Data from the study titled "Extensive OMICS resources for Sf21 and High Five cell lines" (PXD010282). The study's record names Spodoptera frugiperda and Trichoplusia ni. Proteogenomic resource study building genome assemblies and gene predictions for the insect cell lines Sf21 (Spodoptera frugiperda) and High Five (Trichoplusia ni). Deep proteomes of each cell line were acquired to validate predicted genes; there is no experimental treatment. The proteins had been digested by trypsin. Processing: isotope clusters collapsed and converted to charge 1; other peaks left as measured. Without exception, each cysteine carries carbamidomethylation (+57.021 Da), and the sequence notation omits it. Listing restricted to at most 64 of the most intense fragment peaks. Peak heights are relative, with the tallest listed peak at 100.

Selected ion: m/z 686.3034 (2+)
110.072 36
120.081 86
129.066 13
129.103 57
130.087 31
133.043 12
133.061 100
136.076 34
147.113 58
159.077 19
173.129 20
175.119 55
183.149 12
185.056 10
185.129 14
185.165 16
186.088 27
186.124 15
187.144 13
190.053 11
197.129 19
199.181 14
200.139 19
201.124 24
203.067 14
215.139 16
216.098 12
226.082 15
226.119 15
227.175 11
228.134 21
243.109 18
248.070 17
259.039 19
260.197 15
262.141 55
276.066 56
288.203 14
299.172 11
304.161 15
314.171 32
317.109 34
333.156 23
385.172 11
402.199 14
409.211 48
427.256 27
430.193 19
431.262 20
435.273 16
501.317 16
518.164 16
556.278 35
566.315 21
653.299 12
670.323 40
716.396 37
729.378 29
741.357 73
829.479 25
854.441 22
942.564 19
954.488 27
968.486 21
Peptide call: DCQNIANFFDK
Confidence in the match: very strong, 99%
Lower-ranked matches: nothing close
Modified residues: only the fixed ones; Molecular formula: C59H86N16O20S; Share of listed intensity explained: 40%; Backbone bonds with an ion: 9 of 10; Precursor neutral mass: 1370.592 Da
Peaks accounted for:
110.072 36 n/a
120.081 86 immonium F
129.066 13 n/a
129.103 57 y1-H2O
130.087 31 y1-NH3
133.043 12 immonium C(cam)
133.061 100 n/a
136.076 34 n/a
147.113 58 y1
159.077 19 n/a
173.129 20 n/a
175.119 55 n/a
183.149 12 n/a
185.056 10 n/a
185.129 14 n/a
185.165 16 n/a
186.088 27 n/a
186.124 15 n/a
187.144 13 n/a
190.053 11 n/a
197.129 19 n/a
199.181 14 n/a
200.139 19 n/a
201.124 24 n/a
203.067 14 n/a
215.139 16 n/a
216.098 12 n/a
226.082 15 n/a
226.119 15 n/a
227.175 11 n/a
228.134 21 n/a
243.109 18 n/a
248.070 17 a2
259.039 19 n/a
260.197 15 n/a
262.141 55 y2
276.066 56 b2
288.203 14 n/a
299.172 11 int. NIA
304.161 15 n/a
314.171 32 n/a
317.109 34 n/a
333.156 23 int. ANF
385.172 11 n/a
402.199 14 n/a
409.211 48 y3
427.256 27 n/a
430.193 19 n/a
431.262 20 n/a
435.273 16 n/a
501.317 16 n/a
518.164 16 b4
556.278 35 y4
566.315 21 n/a
653.299 12 y5-NH3
670.323 40 y5
716.396 37 n/a
729.378 29 n/a
741.357 73 y6
829.479 25 n/a
854.441 22 y7
942.564 19 n/a
954.488 27 n/a
968.486 21 y8